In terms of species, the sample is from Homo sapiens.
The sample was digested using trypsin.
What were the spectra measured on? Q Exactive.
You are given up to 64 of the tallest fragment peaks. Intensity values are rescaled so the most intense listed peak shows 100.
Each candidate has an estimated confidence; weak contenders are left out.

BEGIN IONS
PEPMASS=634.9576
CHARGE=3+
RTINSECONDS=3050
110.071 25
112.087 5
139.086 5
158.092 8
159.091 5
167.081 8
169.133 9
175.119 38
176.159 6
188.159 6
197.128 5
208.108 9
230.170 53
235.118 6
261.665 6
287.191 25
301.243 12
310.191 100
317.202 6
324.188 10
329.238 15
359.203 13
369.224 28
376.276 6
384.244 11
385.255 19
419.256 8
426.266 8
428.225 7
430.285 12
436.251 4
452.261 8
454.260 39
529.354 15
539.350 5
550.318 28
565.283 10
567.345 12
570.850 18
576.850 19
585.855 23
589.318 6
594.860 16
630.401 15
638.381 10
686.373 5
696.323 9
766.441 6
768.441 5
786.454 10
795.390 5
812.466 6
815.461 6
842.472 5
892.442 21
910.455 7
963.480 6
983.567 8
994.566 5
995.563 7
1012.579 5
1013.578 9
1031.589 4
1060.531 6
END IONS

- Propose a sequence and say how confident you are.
  (tmt)-SHIAQWS(ph)PHT(ph)PPR
Est. probability: 99%

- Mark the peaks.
  110.07 is Imm-H, 112.09 is Imm-R-NH3, 158.09 is y1-NH3, 159.09 is Imm-W, 175.12 is y1, 230.17 is cleaved tag, 317.20 is b1, 369.22 is y3, 426.27 is a2, 436.25 is b2-H2O, 452.26 is y4-H3PO4, 454.26 is b2, 539.35 is a3, 567.35 is b3, 589.32 is y5-H3PO4, 638.38 is b4, 686.37 is y6-H3PO4, 766.44 is b5